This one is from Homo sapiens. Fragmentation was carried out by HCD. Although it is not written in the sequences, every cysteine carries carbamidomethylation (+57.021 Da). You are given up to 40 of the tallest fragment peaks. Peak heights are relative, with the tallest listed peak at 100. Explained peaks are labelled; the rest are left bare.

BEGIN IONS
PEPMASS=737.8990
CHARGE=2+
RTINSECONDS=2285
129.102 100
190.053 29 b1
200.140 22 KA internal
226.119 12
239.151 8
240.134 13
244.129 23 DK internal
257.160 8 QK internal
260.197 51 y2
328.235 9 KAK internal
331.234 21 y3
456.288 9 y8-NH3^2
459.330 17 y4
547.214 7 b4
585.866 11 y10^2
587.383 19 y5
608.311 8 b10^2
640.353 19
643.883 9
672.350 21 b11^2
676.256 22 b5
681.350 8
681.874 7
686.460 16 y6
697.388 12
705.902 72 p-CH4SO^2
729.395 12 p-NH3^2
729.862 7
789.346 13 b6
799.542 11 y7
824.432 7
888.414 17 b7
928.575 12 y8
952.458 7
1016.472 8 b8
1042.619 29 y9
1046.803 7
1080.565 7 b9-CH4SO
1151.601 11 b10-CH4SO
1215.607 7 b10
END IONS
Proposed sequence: (+42.01)-M(+15.99)DKNELVQKAKL
Certainty: firm, 99%
Modifications: acetylation on the N-terminus and oxidation on M1 | Monoisotopic mass: 1473.7861 Da | Error: -1.8 ppm | Explained intensity: 69% | Cleavages seen: 11 of 11 | Neutral mass: 1473.783 Da | Order not fixed by the main ion series: none